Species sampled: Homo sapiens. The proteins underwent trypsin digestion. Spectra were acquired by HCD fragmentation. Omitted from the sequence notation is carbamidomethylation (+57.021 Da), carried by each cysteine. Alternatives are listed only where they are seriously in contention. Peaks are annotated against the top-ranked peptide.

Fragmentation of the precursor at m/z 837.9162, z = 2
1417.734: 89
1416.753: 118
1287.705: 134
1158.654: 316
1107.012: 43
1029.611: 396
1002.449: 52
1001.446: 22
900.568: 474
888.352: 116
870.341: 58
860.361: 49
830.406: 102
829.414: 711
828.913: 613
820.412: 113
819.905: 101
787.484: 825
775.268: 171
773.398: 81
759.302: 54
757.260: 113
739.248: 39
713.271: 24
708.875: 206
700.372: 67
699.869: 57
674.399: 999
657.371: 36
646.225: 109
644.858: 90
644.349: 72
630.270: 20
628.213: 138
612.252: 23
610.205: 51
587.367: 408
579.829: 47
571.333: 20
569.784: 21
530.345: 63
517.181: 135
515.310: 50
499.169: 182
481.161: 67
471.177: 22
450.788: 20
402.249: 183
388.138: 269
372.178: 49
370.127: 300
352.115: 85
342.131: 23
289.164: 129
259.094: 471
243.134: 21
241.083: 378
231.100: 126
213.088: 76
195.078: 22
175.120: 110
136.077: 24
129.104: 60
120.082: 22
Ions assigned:
175.120  y1
231.100  a2
241.083  b2-H2O
243.134  int. EL
259.094  b2
289.164  y2
370.127  b3-H2O
372.178  int. EEL
388.138  b3
402.249  y3
450.788  y8²⁺
499.169  b4-H2O
515.310  y9²⁺
517.181  b4
530.345  y4
579.829  y10²⁺
587.367  y5
628.213  b5-H2O
644.349  y11²⁺
646.225  b5
657.371  y6-NH3
674.399  y6
699.869  y12-H2O²⁺
700.372  y12-H2O²⁺ isotope
708.875  y12²⁺
757.260  b6-H2O
773.398  y13²⁺
775.268  b6
787.484  y7
828.913  p-H2O²⁺
829.414  p-H2O²⁺ isotope
860.361  a7
870.341  b7-H2O
888.352  b7
900.568  y8
1001.446  b8
1029.611  y9
1158.654  y10
1287.705  y11
1416.753  y12
Sequence: EEEEEELLSGKINR, very high
Modifications: none | Formula: C69H115N19O29 | Calculated mass: 1673.8108 Da | Bonds covered: 13 of 13 | Protein match: Calreticulin-3 (CALR3, Q96L12) | Neutral mass: 1673.818 Da